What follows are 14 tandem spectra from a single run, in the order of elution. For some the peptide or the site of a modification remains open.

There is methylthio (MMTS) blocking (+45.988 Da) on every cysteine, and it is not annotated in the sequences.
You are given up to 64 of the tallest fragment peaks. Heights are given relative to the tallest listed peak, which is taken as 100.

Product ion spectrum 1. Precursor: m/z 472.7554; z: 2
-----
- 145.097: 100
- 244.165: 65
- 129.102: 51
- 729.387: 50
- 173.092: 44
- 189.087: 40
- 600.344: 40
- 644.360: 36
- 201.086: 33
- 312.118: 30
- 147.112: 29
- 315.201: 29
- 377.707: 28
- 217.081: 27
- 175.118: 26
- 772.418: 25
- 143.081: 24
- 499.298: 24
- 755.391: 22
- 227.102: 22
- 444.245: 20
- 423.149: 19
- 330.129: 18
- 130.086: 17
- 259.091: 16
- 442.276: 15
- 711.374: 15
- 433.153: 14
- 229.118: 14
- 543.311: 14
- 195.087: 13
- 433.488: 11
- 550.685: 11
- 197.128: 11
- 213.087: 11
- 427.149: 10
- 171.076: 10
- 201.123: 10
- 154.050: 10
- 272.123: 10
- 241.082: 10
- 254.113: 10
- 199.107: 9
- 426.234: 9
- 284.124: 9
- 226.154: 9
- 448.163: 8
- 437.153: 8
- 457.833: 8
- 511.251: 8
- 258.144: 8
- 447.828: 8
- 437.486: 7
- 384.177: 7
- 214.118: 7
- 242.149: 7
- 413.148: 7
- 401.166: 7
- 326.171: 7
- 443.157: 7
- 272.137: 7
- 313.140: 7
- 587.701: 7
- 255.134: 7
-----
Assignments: [(147.11, "y1+"), (244.17, "y2+"), (315.20, "y3+"), (444.25, "y4+"), (543.31, "y5+"), (644.36, "y6+"), (772.42, "y7+"), (173.09, "b2+"), (129.10, "y1-H2O+"), (130.09, "y1-NH3+"), (226.15, "y2-H2O+"), (426.23, "y4-H2O+"), (755.39, "y7-NH3+"), (377.71, "y7-H2O++"), (284.12, "b3-NH3+"), (145.10, "a2+")]
Putative IDs:
#1 TAQTVEAPK - 0.99

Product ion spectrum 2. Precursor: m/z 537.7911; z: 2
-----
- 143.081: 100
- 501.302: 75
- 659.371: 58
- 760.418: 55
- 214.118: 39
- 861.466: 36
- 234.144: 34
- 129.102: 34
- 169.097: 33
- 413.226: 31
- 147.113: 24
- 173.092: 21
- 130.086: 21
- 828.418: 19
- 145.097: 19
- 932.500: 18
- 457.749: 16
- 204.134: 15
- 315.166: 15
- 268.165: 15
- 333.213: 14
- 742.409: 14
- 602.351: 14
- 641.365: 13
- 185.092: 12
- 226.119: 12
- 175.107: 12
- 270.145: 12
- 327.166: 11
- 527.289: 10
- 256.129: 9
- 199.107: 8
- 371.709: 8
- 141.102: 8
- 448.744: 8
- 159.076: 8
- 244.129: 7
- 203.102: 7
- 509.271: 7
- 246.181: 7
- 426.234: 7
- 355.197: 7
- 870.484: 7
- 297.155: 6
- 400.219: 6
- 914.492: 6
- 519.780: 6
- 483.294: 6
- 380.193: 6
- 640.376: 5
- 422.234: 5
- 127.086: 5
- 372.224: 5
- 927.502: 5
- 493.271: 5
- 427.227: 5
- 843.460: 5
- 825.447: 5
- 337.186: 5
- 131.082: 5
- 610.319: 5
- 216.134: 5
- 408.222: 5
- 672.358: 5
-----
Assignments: [(147.11, "y1+"), (234.14, "y2+"), (333.21, "y3+"), (501.30, "y5+"), (602.35, "y6+"), (659.37, "y7+"), (760.42, "y8+"), (861.47, "y9+"), (932.50, "y10+"), (143.08, "b2+"), (214.12, "b3+"), (315.17, "b4+"), (129.10, "y1-H2O+"), (130.09, "y1-NH3+"), (216.13, "y2-H2O+"), (483.29, "y5-H2O+"), (641.37, "y7-H2O+"), (742.41, "y8-H2O+"), (371.71, "y8-H2O++"), (843.46, "y9-H2O+"), (422.23, "y9-H2O++"), (914.49, "y10-H2O+"), (457.75, "y10-H2O++"), (493.27, "y11-H2O++"), (297.16, "b4-H2O+"), (131.08, "internal-TG-CO"), (141.10, "internal-PA-CO"), (145.10, "internal-AT-CO"), (159.08, "internal-TG"), (169.10, "internal-PA"), (173.09, "internal-AT"), (175.11, "internal-TT-CO"), (185.09, "internal-TT-H2O"), (199.11, "internal-TP"), (203.10, "internal-TT"), (226.12, "internal-AAT-H2O"), (244.13, "internal-AAT"), (256.13, "internal-GTP"), (268.17, "internal-PAV"), (270.15, "internal-TPA"), (327.17, "internal-GTPA"), (355.20, "internal-PAVS")]
Putative IDs:
#1 AAATTGTPAVSK - 0.99

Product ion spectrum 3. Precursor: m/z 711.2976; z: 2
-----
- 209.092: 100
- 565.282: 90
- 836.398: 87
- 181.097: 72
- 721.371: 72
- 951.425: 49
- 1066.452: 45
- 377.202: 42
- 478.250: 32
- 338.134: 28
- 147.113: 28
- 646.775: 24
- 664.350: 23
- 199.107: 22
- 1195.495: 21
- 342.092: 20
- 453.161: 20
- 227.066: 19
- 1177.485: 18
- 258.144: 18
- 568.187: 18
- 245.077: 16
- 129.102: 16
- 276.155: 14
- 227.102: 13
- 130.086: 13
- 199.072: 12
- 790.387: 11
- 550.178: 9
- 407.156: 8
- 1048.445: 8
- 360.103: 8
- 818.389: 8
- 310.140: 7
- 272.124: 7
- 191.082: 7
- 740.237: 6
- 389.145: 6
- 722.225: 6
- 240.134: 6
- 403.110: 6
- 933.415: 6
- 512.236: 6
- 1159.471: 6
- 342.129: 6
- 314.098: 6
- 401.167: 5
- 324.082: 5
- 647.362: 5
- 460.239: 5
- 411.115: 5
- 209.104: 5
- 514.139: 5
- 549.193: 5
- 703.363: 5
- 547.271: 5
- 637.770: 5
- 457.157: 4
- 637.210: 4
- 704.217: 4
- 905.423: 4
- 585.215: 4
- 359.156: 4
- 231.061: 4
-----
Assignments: [(147.11, "y1+"), (276.16, "y2+"), (377.20, "y3+"), (478.25, "y4+"), (565.28, "y5+"), (664.35, "y6+"), (721.37, "y7+"), (836.40, "y8+"), (951.43, "y9+"), (1066.45, "y10+"), (1195.50, "y11+"), (646.78, "y12++"), (227.10, "b2+"), (129.10, "y1-H2O+"), (130.09, "y1-NH3+"), (258.14, "y2-H2O+"), (460.24, "y4-H2O+"), (547.27, "y5-H2O+"), (703.36, "y7-H2O+"), (818.39, "y8-H2O+"), (933.42, "y9-H2O+"), (1048.45, "y10-H2O+"), (1177.49, "y11-H2O+"), (637.77, "y12-H2O++"), (209.09, "b2-H2O+"), (338.13, "b3-H2O+"), (453.16, "b4-H2O+"), (568.19, "b5-H2O+"), (740.24, "b7-H2O+"), (199.11, "a2+"), (227.07, "internal-ED-H2O"), (231.06, "internal-DD"), (245.08, "internal-ED"), (272.12, "internal-N[+0.9840]GV"), (342.09, "internal-EDD-H2O"), (342.13, "internal-PED"), (359.16, "internal-N[+0.9840]GVS"), (360.10, "internal-EDD"), (403.11, "internal-DDN[+0.9840]G"), (457.16, "internal-PEDD")]
Putative IDs:
#1 EPEDDN[+0.9840]GVSTTEK - 0.99

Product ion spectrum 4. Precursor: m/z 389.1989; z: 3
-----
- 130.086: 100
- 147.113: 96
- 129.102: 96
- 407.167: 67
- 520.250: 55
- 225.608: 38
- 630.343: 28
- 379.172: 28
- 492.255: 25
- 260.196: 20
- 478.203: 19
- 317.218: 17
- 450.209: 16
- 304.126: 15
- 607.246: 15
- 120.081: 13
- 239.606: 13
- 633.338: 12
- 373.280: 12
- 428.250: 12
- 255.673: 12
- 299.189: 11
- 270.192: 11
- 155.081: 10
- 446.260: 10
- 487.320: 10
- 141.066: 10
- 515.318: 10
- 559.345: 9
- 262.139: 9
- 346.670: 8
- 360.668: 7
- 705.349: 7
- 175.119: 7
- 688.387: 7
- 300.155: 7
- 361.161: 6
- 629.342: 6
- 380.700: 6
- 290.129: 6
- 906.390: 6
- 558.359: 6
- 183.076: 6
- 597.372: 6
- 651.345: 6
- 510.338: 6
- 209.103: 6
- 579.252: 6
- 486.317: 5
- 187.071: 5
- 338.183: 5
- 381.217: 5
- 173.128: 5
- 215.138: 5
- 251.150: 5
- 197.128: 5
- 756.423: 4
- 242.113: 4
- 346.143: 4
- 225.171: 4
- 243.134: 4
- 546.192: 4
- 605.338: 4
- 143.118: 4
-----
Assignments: [(147.11, "y1+"), (260.20, "y2+"), (317.22, "y3+"), (446.26, "y4+"), (559.35, "y5+"), (688.39, "y6+"), (141.07, "b2+"), (478.20, "b5+"), (239.61, "b5++"), (607.25, "b6+"), (304.13, "b6++"), (360.67, "b7++"), (906.39, "b9+"), (129.10, "y1-H2O+"), (130.09, "y1-NH3+"), (428.25, "y4-H2O+"), (242.11, "a3+"), (450.21, "a5+"), (579.25, "a6+"), (300.16, "internal-LEG")]
Putative IDs:
#1 GT[-18.0106]EAHELEGLK - 0.65
#2 GTE[-18.0106]AHELEGLK - 0.25

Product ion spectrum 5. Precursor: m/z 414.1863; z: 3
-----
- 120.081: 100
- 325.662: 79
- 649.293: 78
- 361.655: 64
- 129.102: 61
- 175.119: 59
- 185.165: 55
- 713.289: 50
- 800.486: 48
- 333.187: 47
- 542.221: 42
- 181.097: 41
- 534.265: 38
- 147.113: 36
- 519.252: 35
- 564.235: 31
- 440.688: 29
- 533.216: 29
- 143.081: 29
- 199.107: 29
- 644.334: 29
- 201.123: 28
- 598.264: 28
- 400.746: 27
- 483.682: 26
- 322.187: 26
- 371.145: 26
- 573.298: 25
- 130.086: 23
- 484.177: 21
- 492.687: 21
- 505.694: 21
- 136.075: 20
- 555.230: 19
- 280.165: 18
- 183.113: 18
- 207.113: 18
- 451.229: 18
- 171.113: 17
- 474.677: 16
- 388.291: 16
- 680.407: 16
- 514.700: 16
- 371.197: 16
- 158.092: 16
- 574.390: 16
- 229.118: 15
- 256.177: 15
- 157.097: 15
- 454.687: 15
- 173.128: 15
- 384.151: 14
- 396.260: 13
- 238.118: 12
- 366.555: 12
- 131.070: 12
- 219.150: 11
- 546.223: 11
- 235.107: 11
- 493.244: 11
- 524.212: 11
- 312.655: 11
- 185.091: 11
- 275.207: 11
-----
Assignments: [(175.12, "y1+"), (333.19, "y3+"), (519.25, "y5+"), (514.70, "y9++"), (564.24, "y10++"), (158.09, "y1-NH3+"), (384.15, "y7-H2O++"), (505.69, "y9-H2O++"), (555.23, "y10-H2O++"), (185.17, "a2+")]
Putative IDs:
#1 LVQDLDGEGTR with a calcium ion in place of two protons (+37.947 Da); the site is not settled - 0.90

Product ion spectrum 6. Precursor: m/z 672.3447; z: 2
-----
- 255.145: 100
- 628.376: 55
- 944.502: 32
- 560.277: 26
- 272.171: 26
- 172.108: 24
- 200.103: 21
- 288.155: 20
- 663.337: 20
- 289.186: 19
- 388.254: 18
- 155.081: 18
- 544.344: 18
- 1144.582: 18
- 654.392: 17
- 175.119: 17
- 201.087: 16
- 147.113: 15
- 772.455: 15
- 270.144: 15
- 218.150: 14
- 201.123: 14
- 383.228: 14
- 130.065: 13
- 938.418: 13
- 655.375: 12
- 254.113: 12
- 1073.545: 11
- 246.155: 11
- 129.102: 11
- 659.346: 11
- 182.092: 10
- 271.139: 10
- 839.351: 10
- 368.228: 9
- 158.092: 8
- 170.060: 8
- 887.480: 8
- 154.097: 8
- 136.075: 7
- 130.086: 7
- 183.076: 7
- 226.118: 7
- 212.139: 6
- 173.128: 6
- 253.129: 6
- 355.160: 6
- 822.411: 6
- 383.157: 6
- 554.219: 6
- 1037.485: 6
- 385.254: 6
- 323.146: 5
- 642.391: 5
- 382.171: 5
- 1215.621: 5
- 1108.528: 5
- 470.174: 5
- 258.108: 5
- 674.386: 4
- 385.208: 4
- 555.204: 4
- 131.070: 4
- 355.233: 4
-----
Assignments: [(147.11, "y1+"), (218.15, "y2+"), (289.19, "y3+"), (388.25, "y4+"), (544.34, "y6+"), (772.46, "y8+"), (887.48, "y9+"), (944.50, "y10+"), (1073.55, "y11+"), (1144.58, "y12+"), (1215.62, "y13+"), (200.10, "b2+"), (271.14, "b3+"), (129.10, "y1-H2O+"), (130.09, "y1-NH3+"), (201.12, "y2-NH3+"), (655.38, "y7-H2O+"), (182.09, "b2-H2O+"), (183.08, "b2-NH3+"), (253.13, "b3-H2O+"), (254.11, "b3-NH3+"), (382.17, "b4-H2O+"), (383.16, "b4-NH3+"), (554.22, "b6-H2O+"), (555.20, "b6-NH3+"), (839.35, "b9-H2O+"), (938.42, "b10-H2O+"), (1037.49, "b11-H2O+"), (1108.53, "b12-H2O+"), (172.11, "a2+"), (663.34, "precursor-H2O++"), (201.09, "internal-AE"), (258.11, "internal-AEG"), (385.21, "internal-VEGV")]
Putative IDs:
#1 QAAEGDVEGVVAAK - 0.99

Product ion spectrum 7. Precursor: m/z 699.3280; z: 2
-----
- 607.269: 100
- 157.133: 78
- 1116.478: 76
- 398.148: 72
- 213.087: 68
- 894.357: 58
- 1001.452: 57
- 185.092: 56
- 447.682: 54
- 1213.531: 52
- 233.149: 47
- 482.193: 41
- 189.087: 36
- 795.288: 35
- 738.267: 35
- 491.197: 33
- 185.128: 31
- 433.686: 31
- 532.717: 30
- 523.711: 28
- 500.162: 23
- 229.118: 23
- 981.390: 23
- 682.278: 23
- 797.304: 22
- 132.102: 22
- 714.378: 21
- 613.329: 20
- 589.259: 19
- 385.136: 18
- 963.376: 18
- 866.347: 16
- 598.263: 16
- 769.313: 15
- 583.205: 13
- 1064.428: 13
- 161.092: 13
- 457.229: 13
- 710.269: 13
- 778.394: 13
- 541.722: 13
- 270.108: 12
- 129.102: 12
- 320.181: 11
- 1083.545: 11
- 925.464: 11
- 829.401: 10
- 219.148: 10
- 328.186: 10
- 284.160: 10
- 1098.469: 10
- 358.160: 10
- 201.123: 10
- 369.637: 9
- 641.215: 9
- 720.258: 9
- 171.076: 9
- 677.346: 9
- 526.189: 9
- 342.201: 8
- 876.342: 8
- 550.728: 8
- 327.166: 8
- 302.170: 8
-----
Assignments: [(132.10, "y1+"), (233.15, "y2+"), (320.18, "y3+"), (613.33, "y6+"), (714.38, "y7+"), (829.40, "y8+"), (1001.45, "y10+"), (1116.48, "y11+"), (1213.53, "y12+"), (607.27, "y12++"), (185.13, "b2+"), (302.17, "y3-H2O+"), (1098.47, "y11-H2O+"), (598.26, "y12-H2O++"), (157.13, "a2+"), (270.11, "internal-PDG"), (385.14, "internal-PDGD"), (500.16, "internal-PDGDD")]
Putative IDs:
#1 LAPDGDDTHGVSTL - 0.99

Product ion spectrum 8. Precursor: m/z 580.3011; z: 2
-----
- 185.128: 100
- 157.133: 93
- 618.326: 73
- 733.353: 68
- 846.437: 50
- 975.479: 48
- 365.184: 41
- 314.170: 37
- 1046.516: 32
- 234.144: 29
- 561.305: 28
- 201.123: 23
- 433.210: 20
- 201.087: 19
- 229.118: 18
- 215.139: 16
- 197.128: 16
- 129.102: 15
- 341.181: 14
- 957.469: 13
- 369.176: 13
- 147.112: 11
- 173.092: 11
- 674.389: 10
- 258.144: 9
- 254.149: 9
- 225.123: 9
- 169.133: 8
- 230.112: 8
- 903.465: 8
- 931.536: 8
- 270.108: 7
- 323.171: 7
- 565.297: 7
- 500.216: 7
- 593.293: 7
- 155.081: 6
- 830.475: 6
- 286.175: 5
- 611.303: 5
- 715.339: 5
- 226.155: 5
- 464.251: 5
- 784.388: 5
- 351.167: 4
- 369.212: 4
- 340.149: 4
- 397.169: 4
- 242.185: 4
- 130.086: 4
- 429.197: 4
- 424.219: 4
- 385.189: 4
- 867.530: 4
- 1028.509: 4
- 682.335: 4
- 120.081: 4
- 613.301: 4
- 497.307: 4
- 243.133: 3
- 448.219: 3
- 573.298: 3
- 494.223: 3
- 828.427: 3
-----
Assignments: [(147.11, "y1+"), (234.14, "y2+"), (365.18, "y3+"), (464.25, "y4+"), (561.31, "y5+"), (618.33, "y6+"), (733.35, "y7+"), (846.44, "y8+"), (975.48, "y9+"), (1046.52, "y10+"), (185.13, "b2+"), (314.17, "b3+"), (129.10, "y1-H2O+"), (130.09, "y1-NH3+"), (715.34, "y7-H2O+"), (828.43, "y8-H2O+"), (957.47, "y9-H2O+"), (1028.51, "y10-H2O+"), (157.13, "a2+"), (286.18, "a3+"), (155.08, "internal-GP"), (169.13, "internal-PV-CO"), (173.09, "internal-AE-CO"), (197.13, "internal-PV"), (201.09, "internal-AE"), (201.12, "internal-LD-CO"), (215.14, "internal-EL-CO"), (225.12, "internal-EL-H2O"), (229.12, "internal-LD"), (243.13, "internal-EL"), (254.15, "internal-GPV"), (270.11, "internal-DGP"), (369.18, "internal-DGPV"), (385.19, "internal-GPVM"), (429.20, "internal-AELD")]
Putative IDs:
#1 LAELDGPVMSK - 0.99

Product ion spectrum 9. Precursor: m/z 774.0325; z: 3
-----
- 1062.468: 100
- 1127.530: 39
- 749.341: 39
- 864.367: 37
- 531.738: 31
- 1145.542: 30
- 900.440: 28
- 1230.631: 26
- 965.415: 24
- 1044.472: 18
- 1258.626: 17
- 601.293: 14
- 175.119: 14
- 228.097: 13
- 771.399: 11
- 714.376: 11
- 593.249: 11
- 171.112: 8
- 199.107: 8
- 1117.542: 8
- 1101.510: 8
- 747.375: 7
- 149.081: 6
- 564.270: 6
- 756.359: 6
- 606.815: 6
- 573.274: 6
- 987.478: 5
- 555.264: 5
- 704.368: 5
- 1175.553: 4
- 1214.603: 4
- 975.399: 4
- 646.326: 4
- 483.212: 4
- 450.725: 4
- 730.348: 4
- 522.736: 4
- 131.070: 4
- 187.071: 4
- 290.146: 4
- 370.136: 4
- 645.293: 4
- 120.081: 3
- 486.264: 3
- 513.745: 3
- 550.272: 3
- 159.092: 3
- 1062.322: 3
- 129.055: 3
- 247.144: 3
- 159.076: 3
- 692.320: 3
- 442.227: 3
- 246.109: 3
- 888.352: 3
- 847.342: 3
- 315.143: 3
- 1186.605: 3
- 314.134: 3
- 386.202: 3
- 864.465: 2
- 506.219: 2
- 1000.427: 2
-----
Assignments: [(175.12, "y1+"), (290.15, "y2+"), (506.22, "y4+"), (593.25, "y5+"), (692.32, "y6+"), (749.34, "y7+"), (864.37, "y8+"), (965.42, "y9+"), (483.21, "y9++"), (1062.47, "y10+"), (531.74, "y10++"), (1175.55, "y11+"), (486.26, "b4+"), (601.29, "b5+"), (714.38, "b6+"), (771.40, "b7+"), (386.20, "b7++"), (900.44, "b8+"), (450.73, "b8++"), (987.48, "b9+"), (1145.54, "b11+"), (573.27, "b11++"), (1258.63, "b12+"), (847.34, "y8-NH3+"), (522.74, "y10-H2O++"), (513.75, "b10-H2O++"), (1127.53, "b11-H2O+"), (564.27, "b11-H2O++"), (1117.54, "a11+"), (1230.63, "a12+"), (159.08, "internal-GT"), (171.11, "internal-LG"), (187.07, "internal-GE"), (199.11, "internal-PT"), (228.10, "internal-SGT-H2O"), (246.11, "internal-SGT"), (314.13, "internal-PTN[+0.9840]")]
Putative IDs:
#1 LRTDDLGESGTIPTN[+0.9840]GVSSEDR - 0.99

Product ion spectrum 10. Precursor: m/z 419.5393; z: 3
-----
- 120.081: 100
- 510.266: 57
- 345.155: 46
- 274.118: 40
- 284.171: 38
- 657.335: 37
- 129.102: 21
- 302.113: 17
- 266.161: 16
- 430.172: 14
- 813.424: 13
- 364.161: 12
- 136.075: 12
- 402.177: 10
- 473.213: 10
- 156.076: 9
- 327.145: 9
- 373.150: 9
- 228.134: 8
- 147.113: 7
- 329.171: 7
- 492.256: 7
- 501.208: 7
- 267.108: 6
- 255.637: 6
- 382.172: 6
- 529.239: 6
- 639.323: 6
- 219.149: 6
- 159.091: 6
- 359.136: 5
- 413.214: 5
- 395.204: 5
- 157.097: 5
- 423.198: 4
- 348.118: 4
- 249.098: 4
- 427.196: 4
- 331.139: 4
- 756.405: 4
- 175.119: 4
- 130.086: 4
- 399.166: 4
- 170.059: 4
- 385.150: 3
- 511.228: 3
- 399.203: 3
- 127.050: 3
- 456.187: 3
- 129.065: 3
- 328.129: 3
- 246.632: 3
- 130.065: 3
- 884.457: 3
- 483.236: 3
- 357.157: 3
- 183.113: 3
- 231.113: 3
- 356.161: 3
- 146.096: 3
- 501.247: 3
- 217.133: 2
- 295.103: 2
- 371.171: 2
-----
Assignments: [(147.11, "y1+"), (284.17, "y2+"), (413.21, "y3+"), (510.27, "y4+"), (255.64, "y4++"), (657.34, "y5+"), (329.17, "y5++"), (756.41, "y6+"), (813.42, "y7+"), (884.46, "y8+"), (373.15, "b4+"), (501.21, "b6+"), (129.10, "y1-H2O+"), (130.09, "y1-NH3+"), (266.16, "y2-H2O+"), (395.20, "y3-H2O+"), (492.26, "y4-H2O+"), (246.63, "y4-H2O++"), (639.32, "y5-H2O+"), (345.16, "a4+"), (473.21, "a6+"), (129.07, "internal-AG"), (157.10, "internal-GV"), (228.13, "internal-AGV"), (249.10, "internal-EH-H2O"), (267.11, "internal-EH"), (302.11, "internal-D[-18.0106]GF"), (364.16, "internal-PEH"), (511.23, "internal-FPEH"), (120.08, "immonium F")]
Putative IDs:
#1 AD[-18.0106]GFAGVFPEHK - 0.85

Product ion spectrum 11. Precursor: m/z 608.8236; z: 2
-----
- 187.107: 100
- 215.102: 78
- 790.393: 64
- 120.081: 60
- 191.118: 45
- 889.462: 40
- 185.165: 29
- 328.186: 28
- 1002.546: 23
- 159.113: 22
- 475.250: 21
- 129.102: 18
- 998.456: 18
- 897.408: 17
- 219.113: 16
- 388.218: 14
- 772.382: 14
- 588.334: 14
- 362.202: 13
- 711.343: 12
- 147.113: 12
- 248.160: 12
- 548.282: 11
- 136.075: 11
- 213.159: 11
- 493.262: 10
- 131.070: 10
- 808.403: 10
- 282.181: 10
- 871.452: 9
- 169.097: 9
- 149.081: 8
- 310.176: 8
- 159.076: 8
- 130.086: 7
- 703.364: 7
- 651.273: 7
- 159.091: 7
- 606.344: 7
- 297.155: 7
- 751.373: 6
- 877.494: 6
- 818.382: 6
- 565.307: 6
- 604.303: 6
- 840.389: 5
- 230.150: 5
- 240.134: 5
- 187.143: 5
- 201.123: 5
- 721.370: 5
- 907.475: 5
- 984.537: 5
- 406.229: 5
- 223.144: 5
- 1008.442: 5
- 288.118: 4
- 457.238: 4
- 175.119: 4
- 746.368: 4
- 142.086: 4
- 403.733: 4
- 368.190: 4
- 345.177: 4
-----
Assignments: no ion series assigned
Putative IDs: unassigned

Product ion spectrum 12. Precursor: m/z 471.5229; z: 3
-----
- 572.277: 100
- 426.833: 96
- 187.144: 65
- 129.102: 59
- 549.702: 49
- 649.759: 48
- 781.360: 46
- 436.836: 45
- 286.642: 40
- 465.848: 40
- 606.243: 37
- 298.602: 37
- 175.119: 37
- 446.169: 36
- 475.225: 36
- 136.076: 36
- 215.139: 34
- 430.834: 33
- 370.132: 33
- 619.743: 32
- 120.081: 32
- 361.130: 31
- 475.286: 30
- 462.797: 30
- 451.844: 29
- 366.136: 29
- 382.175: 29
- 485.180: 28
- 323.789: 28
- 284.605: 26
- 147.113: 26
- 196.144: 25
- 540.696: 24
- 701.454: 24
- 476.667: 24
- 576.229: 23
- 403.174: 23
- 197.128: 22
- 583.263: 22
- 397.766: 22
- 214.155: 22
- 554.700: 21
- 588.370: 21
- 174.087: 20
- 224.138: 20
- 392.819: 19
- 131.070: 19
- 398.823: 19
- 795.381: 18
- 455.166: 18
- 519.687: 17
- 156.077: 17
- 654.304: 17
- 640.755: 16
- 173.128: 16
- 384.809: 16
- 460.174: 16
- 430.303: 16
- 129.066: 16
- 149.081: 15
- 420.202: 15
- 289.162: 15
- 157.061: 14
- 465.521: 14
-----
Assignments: [(175.12, "y1+"), (420.20, "y3+"), (583.26, "y4+"), (654.30, "y5+"), (549.70, "y8++"), (606.24, "y9++"), (649.76, "y10++"), (403.17, "y3-NH3+"), (540.70, "y8-H2O++"), (640.76, "y10-H2O++"), (174.09, "a2+"), (465.52, "precursor-H2O+++"), (465.85, "precursor-NH3+++"), (136.08, "immonium Y")]
Putative IDs:
#1 NSLENYAYNMR with a calcium ion in place of two protons (+37.947 Da); the site is not settled - 0.90

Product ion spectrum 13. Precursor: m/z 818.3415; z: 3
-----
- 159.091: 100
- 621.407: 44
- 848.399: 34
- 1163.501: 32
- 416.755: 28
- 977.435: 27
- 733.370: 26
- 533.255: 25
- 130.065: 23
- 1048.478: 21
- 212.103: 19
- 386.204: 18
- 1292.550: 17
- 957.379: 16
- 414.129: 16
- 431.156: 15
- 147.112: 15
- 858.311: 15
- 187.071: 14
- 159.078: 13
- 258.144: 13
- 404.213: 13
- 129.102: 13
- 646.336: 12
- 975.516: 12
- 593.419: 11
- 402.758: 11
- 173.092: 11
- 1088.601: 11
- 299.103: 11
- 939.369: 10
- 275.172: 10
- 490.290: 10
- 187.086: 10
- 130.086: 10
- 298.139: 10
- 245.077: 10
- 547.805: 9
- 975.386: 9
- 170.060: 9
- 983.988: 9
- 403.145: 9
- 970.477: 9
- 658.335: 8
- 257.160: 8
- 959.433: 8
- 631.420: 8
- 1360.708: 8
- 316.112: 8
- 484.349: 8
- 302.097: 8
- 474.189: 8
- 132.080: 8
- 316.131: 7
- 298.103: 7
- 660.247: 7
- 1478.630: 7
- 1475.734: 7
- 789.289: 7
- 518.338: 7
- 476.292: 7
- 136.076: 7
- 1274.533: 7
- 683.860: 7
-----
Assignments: [(147.11, "y1+"), (275.17, "y2+"), (404.21, "y3+"), (533.26, "y4+"), (646.34, "y5+"), (733.37, "y6+"), (848.40, "y7+"), (977.44, "y8+"), (1048.48, "y9+"), (1163.50, "y10+"), (1292.55, "y11+"), (1478.63, "y12+"), (173.09, "b2+"), (474.19, "b5+"), (660.25, "b7+"), (789.29, "b8+"), (975.39, "b10+"), (129.10, "y1-H2O+"), (130.09, "y1-NH3+"), (257.16, "y2-H2O+"), (258.14, "y2-NH3+"), (386.20, "y3-H2O+"), (959.43, "y8-H2O+"), (1274.53, "y11-H2O+"), (212.10, "b3-H2O+"), (858.31, "b9-H2O+"), (957.38, "b10-H2O+"), (159.08, "internal-TG"), (187.07, "internal-GE"), (245.08, "internal-ED"), (298.10, "internal-EDA-H2O"), (302.10, "internal-GED"), (316.11, "internal-EDA"), (316.13, "internal-WE"), (403.15, "internal-TGED"), (431.16, "internal-WED"), (159.09, "immonium W")]
Putative IDs:
#1 ATGEDADESVWEDAEDSLEEQK - 0.99

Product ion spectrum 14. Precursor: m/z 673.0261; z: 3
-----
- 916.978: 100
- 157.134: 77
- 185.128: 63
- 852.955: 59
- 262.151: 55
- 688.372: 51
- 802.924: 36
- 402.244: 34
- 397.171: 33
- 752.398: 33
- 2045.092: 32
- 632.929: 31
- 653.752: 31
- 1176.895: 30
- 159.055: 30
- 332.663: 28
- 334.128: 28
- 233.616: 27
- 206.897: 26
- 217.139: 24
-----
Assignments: [(402.24, "y4+"), (688.37, "y13++"), (752.40, "y14++"), (802.92, "y15++"), (916.98, "y17++"), (185.13, "b2+"), (157.13, "a2+")]
Putative IDs:
#1 ALEVTQILLNAQSPDGAVR and a sodium ion in place of a proton (+21.982 Da), position not fixed by the fragments - 0.40

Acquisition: The sample was obtained from Marchantia polymorpha. Digestion of the proteins employed trypsin. The instrument in this experiment was Orbitrap Exploris 480; ions were fragmented by HCD.